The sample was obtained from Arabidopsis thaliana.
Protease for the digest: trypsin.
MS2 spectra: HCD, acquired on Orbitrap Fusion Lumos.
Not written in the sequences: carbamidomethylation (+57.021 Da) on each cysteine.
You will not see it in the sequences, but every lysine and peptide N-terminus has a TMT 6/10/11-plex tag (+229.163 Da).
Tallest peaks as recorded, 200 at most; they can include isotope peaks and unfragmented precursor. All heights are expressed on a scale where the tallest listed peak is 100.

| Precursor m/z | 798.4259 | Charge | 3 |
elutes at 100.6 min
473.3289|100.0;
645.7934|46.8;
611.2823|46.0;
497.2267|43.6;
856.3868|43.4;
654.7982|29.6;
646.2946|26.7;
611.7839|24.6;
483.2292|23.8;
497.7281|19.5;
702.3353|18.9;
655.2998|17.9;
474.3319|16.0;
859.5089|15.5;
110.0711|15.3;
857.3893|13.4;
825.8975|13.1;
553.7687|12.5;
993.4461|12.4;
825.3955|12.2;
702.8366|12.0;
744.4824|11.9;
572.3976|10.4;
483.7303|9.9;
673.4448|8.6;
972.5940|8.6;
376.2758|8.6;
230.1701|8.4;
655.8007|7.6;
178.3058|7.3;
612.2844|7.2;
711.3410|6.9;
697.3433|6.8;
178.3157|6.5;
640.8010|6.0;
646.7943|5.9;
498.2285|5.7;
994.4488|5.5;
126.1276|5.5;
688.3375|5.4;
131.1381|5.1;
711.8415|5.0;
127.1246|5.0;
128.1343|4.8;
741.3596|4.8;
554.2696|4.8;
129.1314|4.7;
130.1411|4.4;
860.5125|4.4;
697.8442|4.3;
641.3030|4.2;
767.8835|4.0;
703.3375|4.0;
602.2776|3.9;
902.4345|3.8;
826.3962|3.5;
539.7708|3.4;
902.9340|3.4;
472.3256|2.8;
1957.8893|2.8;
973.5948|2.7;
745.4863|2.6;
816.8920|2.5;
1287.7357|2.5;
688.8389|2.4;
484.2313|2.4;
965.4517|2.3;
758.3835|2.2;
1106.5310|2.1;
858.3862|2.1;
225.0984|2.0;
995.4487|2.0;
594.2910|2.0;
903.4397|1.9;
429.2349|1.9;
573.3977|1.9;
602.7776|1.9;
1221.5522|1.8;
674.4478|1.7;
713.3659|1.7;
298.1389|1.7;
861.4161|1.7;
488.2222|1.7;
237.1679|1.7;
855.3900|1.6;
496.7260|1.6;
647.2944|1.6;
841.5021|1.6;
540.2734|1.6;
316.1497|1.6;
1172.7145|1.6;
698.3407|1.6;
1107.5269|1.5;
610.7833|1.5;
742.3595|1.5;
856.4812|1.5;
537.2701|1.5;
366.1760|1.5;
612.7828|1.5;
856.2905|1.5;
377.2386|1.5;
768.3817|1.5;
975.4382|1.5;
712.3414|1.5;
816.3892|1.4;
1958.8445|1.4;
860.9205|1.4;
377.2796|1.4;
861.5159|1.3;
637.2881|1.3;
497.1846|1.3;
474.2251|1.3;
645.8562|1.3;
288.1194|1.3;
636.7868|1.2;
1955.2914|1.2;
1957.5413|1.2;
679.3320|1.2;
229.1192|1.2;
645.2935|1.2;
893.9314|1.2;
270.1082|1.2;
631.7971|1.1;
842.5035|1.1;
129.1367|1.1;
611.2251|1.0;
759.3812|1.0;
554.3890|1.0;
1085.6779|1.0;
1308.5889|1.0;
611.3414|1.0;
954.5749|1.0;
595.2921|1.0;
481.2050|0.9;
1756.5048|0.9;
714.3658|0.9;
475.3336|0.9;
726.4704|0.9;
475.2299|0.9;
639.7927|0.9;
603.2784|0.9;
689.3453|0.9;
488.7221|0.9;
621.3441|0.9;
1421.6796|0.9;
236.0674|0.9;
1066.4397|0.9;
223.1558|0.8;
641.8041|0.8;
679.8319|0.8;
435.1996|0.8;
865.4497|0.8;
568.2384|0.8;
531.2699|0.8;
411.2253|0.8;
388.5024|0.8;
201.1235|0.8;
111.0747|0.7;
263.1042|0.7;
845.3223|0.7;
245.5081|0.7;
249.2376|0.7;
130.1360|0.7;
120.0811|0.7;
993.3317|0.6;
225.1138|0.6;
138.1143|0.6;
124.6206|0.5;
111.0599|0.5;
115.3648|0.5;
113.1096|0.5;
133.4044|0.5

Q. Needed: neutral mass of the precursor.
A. Evaluating 3 × (m/z − 1.00728) gives 2392.256 Da.

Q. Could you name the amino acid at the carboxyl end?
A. Lysine, written K.

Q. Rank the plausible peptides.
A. FCGFDHIDSLIDATVPK (prob. 99%)

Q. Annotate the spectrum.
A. 376.28 y1+ | 473.33 y2+ | 237.17 y2++ | 572.40 y3+ | 673.44 y4+ | 744.48 y5+ | 859.51 y6+ | 972.59 y7+ | 1085.68 y8+ | 1172.71 y9+ | 1287.74 y10+ | 377.24 b1+ | 537.27 b2+ | 594.29 b3+ | 741.36 b4+ | 856.39 b5+ | 993.45 b6+ | 497.23 b6++ | 1106.53 b7+ | 553.77 b7++ | 1221.55 b8+ | 611.28 b8++ | 1308.59 b9+ | 654.80 b9++ | 1421.68 b10+ | 711.34 b10++ | 767.88 b11++ | 825.40 b12++ | 860.92 b13++ | 554.39 y3-H2O+ | 726.47 y5-H2O+ | 841.50 y6-H2O+ | 954.57 y7-H2O+ | 975.44 b6-H2O+ | 488.22 b6-H2O++ | 602.28 b8-H2O++ | 645.79 b9-H2O++ | 702.34 b10-H2O++ | 816.39 b12-H2O++ | 902.43 b14-H2O++ | 713.37 a4+ | 965.45 a6+ | 201.12 internal SL | 229.12 internal ID | 263.10 internal FD | 270.11 internal DAT-H2O | 288.12 internal DAT | 298.14 internal IDS-H2O | 316.15 internal IDS | 366.18 internal DHI | 429.23 internal IDSL | 481.21 internal DHID | 110.07 imm H | 120.08 imm F | 230.17 tag ion | 126.13 reporter | 127.12 reporter | 128.13 reporter | 129.13 reporter | 129.14 reporter | 130.14 reporter | 130.14 reporter | 131.14 reporter | 111.07 imm H isotope | 377.28 y1+ isotope | 474.33 y2+ isotope | 475.33 y2+ 2nd isotope | 488.72 b6-H2O++ isotope | 497.73 b6++ isotope | 498.23 b6++ 2nd isotope | 554.27 b7++ isotope | 573.40 y3+ isotope | 595.29 b3+ isotope | 602.78 b8-H2O++ isotope | 603.28 b8-H2O++ 2nd isotope | 611.78 b8++ isotope | 612.28 b8++ 2nd isotope | 612.78 b8++ 3rd isotope | 646.29 b9-H2O++ isotope | 646.79 b9-H2O++ 2nd isotope | 647.29 b9-H2O++ 3rd isotope | 655.30 b9++ isotope | 655.80 b9++ 2nd isotope | 674.45 y4+ isotope | 702.84 b10-H2O++ isotope | 703.34 b10-H2O++ 2nd isotope | 711.84 b10++ isotope | 712.34 b10++ 2nd isotope | 714.37 a4+ isotope | 742.36 b4+ isotope | 745.49 y5+ isotope | 768.38 b11++ isotope | 816.89 b12-H2O++ isotope | 825.90 b12++ isotope | 826.40 b12++ 2nd isotope | 842.50 y6-H2O+ isotope | 857.39 b5+ isotope | 858.39 b5+ 2nd isotope | 860.51 y6+ isotope | 861.42 b13++ isotope | 861.52 y6+ 2nd isotope | 902.93 b14-H2O++ isotope | 903.44 b14-H2O++ 2nd isotope | 973.59 y7+ isotope | 994.45 b6+ isotope | 995.45 b6+ 2nd isotope | 1107.53 b7+ isotope

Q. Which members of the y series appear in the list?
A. y1, y2, y3, y4, y5, y6, y7, y8, y9 and y10.

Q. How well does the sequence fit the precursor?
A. Error in ppm: +2.3 (calculated m/z 798.4240).

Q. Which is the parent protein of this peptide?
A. Glycine dehydrogenase (decarboxylating) 1, mitochondrial (GLDP1, Q94B78), residues 97 to 113 (other genes whose proteins hold it: 1).